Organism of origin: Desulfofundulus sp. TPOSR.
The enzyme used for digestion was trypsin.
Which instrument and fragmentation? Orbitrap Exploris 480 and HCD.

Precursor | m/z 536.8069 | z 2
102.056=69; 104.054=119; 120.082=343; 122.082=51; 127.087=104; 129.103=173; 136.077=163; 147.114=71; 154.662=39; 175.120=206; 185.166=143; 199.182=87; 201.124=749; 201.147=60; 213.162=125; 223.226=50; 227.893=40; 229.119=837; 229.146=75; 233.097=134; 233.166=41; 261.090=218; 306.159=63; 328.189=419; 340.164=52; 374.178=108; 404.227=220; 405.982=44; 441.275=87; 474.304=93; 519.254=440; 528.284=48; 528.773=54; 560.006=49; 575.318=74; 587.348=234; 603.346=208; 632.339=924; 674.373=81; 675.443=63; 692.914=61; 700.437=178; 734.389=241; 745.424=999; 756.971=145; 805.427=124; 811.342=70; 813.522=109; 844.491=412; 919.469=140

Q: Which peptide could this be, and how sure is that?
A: DLVIIDTAGR
Estimated probability: 0.99

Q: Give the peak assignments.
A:
  175.120 y1
  185.166 int(LV-CO)
  201.124 a2
  213.162 int(LV)
  229.119 b2
  328.189 b3
  404.227 y4
  441.275 b4
  519.254 y5
  632.339 y6
  745.424 y7
  844.491 y8